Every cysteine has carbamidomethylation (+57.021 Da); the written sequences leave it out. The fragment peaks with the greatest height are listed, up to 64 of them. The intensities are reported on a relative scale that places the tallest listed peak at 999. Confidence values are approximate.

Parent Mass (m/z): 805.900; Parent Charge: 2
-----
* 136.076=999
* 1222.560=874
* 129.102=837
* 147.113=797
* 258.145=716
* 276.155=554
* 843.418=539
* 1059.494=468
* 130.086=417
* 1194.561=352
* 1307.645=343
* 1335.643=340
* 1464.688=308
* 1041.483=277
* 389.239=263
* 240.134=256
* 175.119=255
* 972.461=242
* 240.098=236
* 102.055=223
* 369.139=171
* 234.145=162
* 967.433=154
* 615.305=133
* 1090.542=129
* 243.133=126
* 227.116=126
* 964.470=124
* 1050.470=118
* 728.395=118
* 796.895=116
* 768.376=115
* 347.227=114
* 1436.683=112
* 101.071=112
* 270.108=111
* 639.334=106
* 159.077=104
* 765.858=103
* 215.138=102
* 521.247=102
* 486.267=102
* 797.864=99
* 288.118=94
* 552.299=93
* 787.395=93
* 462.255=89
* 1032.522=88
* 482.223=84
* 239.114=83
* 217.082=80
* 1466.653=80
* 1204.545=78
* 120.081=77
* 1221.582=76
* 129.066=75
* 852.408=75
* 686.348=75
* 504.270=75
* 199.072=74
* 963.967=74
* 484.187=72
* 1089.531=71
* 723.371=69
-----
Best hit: SRLEELDESYIEK
Estimated confidence: 99%
Modifications: none
Theoretical neutral mass: 1609.7835 Da
Backbone bonds with an ion: 9 of 12
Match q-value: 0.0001
From protein: Exportin-6 (XPO6, Q96QU8)
Neutral mass: 1609.785 Da
Order not shown by the fragments: S1-E4
Assigned peaks: 102.055 -> E immonium; 129.102 -> y1-H2O; 130.086 -> y1-NH3; 136.076 -> Y immonium; 147.113 -> y1; 199.072 -> internal ES-H2O; 215.138 -> internal LE-CO; 217.082 -> internal ES; 227.116 -> b2-NH3; 243.133 -> internal LE; 258.145 -> y2-H2O; 276.155 -> y2; 389.239 -> y3; 486.267 -> b4; 521.247 -> b9-H2O²⁺; 552.299 -> y4; 615.305 -> b5; 639.334 -> y5; 728.395 -> b6; 768.376 -> y6; 796.895 -> precursor-H2O²⁺; 843.418 -> b7; 972.461 -> b8; 1041.483 -> b9-H2O; 1059.494 -> b9; 1194.561 -> a10; 1204.545 -> b10-H2O; 1222.560 -> b10; 1307.645 -> a11; 1335.643 -> b11; 1436.683 -> a12; 1464.688 -> b12

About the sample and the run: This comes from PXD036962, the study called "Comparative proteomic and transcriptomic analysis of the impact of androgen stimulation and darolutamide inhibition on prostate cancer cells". The sample derives from Homo sapiens. Conditions of this sample: strain: VCaP; material: prostate cancer cell line. The digestion used trypsin. Run on Q Exactive Plus, fragmented with HCD.